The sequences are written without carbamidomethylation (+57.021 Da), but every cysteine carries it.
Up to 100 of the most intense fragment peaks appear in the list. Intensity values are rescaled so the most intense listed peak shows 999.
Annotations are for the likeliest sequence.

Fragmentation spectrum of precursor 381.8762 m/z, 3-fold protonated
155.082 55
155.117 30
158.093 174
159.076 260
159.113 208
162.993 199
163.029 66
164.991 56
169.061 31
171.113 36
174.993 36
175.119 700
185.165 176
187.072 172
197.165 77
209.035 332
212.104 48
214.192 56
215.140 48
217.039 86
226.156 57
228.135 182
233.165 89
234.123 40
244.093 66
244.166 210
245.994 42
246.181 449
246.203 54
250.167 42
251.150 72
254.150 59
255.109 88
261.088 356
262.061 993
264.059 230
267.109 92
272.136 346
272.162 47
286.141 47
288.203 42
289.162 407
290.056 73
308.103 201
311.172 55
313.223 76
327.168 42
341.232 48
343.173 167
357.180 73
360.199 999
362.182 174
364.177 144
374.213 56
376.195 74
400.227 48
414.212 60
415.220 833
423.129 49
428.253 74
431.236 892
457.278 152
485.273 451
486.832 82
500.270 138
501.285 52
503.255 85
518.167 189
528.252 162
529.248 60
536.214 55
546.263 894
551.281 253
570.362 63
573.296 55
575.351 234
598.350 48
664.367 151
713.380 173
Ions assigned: {"y1": 175.119, "y2": 289.162, "y3": 360.199, "y4": 431.236, "y5": 546.263, "b3": 313.223, "b4": 428.253, "b5": 485.273, "b6": 598.350, "b7": 713.380, "y1-NH3": 158.093, "y2-NH3": 272.136, "y3-NH3": 343.173, "y4-NH3": 414.212, "y5-H2O": 528.252, "a2": 214.192, "a5": 457.278, "a6": 570.362, "internal AD-CO": 159.076, "internal GL": 171.113, "internal AD": 187.072, "internal ADG": 244.093, "internal DGL": 286.141, "internal IADG": 357.180}
Ranked matches:
- KIADGLDAANR (near certain, 99%)
Modified residues: none | Chemical formula: C47H82N16O17 | Precursor error: +2.1 ppm | Bonds covered: 8 of 10 | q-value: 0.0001 | Protein match: ATP synthase subunit b (atpF, Q9HT16) | Residues: 39-49 | Species: Pseudomonas aeruginosa | Stretches of unproven order: K1-A3

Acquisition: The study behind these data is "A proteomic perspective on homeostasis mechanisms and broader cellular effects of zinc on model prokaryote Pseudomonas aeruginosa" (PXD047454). The biological source of the sample is Pseudomonas aeruginosa PAO1. Protein digestion was performed with trypsin. Instrument | Q Exactive.